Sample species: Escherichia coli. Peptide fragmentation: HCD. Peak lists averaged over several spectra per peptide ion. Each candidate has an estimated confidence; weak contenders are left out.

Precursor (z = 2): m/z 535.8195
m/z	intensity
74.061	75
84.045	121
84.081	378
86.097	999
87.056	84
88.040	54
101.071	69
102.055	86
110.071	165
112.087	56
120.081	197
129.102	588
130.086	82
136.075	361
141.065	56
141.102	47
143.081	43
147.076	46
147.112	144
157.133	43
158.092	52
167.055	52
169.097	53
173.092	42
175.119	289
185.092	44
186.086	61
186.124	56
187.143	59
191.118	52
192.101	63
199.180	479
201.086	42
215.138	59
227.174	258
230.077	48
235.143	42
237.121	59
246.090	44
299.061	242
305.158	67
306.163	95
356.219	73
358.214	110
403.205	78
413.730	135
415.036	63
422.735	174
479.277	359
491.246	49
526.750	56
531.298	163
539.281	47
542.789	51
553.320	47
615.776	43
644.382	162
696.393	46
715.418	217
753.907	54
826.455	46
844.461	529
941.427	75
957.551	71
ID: ILEALKNNR
Estimated confidence: 0.99
Monoisotopic mass: 1069.6244 Da; Share of listed intensity explained: 58%; Bonds covered: 7 of 8; From protein: UDP-N-acetylglucosamine 2-epimerase (wecB, P27828); Species: Escherichia coli; Residues whose order the peaks leave open: none
Ion assignments: y1+ at 175.119, y3+ at 403.205, y4+ at 531.298, y5+ at 644.382, y6+ at 715.418, y6++ at 358.214, y7+ at 844.461, y7++ at 422.735, y8+ at 957.551, y8++ at 479.277, b2+ at 227.174, b3+ at 356.219, y1-NH3+ at 158.092, y7-H2O+ at 826.455, y7-H2O++ at 413.730, a2+ at 199.180, internal EA-CO at 173.092, internal EA at 201.086, imm. E-H2O at 84.045, imm. K-NH3 at 84.081, imm. L/I at 86.097, imm. N at 87.056, imm. E at 102.055, imm. R-NH3 at 112.087